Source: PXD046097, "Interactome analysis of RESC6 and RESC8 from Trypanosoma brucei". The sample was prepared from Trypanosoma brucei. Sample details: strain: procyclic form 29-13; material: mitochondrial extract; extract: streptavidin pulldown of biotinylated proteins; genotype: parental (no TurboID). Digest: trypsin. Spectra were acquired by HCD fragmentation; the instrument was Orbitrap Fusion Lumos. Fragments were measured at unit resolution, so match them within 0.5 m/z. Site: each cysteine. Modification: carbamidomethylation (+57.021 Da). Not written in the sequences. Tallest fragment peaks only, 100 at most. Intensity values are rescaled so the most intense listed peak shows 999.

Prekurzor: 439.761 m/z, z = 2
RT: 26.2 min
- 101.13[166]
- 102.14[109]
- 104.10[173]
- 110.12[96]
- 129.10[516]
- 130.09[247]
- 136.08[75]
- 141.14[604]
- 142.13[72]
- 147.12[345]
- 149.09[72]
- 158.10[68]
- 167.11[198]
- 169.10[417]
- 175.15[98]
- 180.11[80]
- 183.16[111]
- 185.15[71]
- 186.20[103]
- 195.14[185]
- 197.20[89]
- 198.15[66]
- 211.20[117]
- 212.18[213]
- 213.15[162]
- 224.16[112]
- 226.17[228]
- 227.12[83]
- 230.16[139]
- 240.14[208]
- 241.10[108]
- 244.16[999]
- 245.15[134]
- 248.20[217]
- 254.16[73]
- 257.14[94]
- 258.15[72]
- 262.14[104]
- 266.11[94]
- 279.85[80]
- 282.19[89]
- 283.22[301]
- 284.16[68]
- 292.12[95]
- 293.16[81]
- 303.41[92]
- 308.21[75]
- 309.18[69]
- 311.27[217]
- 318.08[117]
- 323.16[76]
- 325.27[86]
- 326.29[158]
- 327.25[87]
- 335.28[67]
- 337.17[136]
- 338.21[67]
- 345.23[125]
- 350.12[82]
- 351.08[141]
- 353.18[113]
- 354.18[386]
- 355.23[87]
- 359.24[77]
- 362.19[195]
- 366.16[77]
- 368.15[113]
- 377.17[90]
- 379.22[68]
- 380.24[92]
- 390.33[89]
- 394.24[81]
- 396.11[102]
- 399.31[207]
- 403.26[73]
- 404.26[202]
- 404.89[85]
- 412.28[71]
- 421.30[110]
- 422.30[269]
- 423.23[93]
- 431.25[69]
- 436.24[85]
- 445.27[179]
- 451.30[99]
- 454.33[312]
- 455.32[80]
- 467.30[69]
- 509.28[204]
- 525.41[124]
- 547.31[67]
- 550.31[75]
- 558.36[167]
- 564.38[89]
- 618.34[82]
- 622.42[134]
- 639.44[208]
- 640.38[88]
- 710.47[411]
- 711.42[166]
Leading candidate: APANAPLPK
Probability correct: 0.99
Modified residues: none; Calculated monoisotopic mass: 877.5022 Da; Share of listed intensity explained: 38%; From protein: Mitochondrial carrier protein, putative (Tb10.389.0690, Q388W2); Protein positions: 7-15; Protein's organism: Trypanosoma brucei
Ions assigned:
mz,ion
129.10,y_1-H2O+
141.14,a_2+
147.12,y_1+
169.10,b_2+
212.18,a_3+
226.17,y_2-H2O+
240.14,b_3+
244.16,y_2+
337.17,b_4-NH3+
354.18,b_4+
355.23,b_4+ isotope
454.33,y_4+
455.32,y_4+ isotope
525.41,y_5+
618.34,b_7-NH3+
639.44,y_6+
640.38,y_6+ isotope
710.47,y_7+
711.42,y_7+ isotope